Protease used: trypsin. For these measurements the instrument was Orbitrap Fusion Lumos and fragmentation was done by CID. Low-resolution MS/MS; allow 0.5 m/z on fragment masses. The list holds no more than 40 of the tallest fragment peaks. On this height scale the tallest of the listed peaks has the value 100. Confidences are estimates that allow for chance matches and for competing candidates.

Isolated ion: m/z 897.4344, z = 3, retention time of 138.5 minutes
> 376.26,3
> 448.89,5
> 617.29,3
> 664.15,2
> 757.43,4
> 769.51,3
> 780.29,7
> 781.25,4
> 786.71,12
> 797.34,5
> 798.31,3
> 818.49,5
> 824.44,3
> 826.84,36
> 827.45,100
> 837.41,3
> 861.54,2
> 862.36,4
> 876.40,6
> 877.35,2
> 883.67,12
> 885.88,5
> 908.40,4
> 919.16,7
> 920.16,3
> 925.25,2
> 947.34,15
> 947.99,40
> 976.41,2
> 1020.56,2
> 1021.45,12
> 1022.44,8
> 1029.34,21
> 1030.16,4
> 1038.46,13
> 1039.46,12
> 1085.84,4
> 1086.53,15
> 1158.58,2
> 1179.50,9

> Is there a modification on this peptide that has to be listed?
Yes. Modification(s): a TMT 6/10/11-plex tag on K21.

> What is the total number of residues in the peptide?
Residues: 21.

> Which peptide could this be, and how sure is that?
{"GYIWNYGAIPQTWEDPGHNDK[+229.1629]": "confident"}

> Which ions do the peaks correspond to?
376.26	y1
448.89	y6++
617.29	b5-NH3
780.29	b6-NH3
781.25	b6-NH3 isotope
786.71	y18+++
797.34	b6
798.31	b6 isotope
826.84	y12++
837.41	b7-NH3
883.67	y13++
908.40	b8-NH3
919.16	y14++
925.25	b8
947.34	y15++
1021.45	b9-NH3
1022.44	b9-NH3 isotope
1029.34	y16++
1038.46	b9
1179.50	y18++

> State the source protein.
Inorganic pyrophosphatase (PPA1, Q15181), residues 89 to 109.

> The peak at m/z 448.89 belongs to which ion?
The ion y6++ gives the peak at m/z 448.89; it corresponds to the last 6 residues (PGHNDK), charge 2+.

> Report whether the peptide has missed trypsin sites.
Missed sites: 0.